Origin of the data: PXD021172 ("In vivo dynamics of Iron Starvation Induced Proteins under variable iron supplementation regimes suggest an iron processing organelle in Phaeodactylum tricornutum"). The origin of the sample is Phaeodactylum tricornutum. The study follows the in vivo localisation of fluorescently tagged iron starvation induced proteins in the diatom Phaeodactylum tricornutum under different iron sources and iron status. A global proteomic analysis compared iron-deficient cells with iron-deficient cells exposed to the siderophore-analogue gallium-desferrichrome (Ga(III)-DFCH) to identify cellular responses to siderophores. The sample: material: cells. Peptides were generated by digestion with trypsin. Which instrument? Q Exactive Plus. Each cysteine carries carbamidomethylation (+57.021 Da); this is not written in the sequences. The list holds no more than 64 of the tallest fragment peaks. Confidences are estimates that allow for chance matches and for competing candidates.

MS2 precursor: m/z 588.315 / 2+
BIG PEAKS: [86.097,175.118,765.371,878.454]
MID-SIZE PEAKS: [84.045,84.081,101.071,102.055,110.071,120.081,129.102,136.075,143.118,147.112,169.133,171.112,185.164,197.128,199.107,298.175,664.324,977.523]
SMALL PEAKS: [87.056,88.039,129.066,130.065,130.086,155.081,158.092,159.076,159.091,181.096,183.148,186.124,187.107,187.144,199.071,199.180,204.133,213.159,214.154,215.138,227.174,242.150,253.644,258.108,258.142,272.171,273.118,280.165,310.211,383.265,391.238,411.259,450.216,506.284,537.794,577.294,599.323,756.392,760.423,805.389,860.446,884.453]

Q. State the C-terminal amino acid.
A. Arginine, symbol R.

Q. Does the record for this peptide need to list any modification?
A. Nope.

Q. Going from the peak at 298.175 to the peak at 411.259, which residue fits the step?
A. The residue matching the gap of 113.084 is leucine or isoleucine (L/I), residue mass 113.084.

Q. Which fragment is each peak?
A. Imm-L/I (86.097), Imm-D (88.039), y(1)-NH3 (158.092), int PV-CO (169.133), a(2) (171.112), y(1) (175.118), b(2)-H2O (181.096), int VL-CO (185.164), int LT-CO (187.144), int PV (197.128), b(2) (199.107), int VL (213.159), int LT (215.138), y(2)-NH3 (273.118), b(3)-H2O (280.165), b(3) (298.175), int PVL (310.211), a(4) (383.265), b(4) (411.259), y(10)++ (537.794), y(5) (577.294), y(6) (664.324), y(7) (765.371), y(8)-H2O (860.446), y(8) (878.454), y(9) (977.523)

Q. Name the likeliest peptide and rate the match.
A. TPVLTSSSIDR, probability 0.99

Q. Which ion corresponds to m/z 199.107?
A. Peak at m/z 199.107, assigned b(2): the first 2 residues (TP), charge 1+.